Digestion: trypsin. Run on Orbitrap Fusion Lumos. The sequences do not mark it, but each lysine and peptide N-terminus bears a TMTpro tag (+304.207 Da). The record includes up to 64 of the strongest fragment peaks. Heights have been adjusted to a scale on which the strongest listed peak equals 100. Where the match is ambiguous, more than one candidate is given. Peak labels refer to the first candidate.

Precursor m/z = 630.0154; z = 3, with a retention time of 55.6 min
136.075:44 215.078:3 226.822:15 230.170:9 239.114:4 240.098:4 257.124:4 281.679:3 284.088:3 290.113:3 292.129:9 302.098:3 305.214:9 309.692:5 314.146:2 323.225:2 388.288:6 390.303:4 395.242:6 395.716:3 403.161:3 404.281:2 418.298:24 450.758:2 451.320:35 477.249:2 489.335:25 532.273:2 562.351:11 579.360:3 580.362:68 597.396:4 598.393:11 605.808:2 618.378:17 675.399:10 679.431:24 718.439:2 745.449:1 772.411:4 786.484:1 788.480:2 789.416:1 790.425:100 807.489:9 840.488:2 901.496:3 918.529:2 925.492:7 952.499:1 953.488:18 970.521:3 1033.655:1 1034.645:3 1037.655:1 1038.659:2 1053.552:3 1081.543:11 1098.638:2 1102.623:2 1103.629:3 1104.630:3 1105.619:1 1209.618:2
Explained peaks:
451.32: y1+
580.36: y2+
679.43: y3+
807.49: y4+
418.30: b1+
489.34: b2+
618.38: b3+
675.40: b4+
790.43: b5+
953.49: b6+
1081.54: b7+
562.35: y2-H2O+
281.68: y2-H2O++
395.24: y4-H2O++
918.53: y5-NH3+
772.41: b5-H2O+
390.30: a1+
925.49: a6+
1053.55: a7+
257.12: QQ internal
284.09: EGD-H2O internal
292.13: YQ internal
302.10: EGD internal
136.08: imm(Y)
305.21: cleaved tag
Assignment: LAEGDYQQVEK [99%]
Error: +0.5 ppm | Bond coverage: 10 of 10 | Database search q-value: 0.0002 | Residues the ladder does not order: none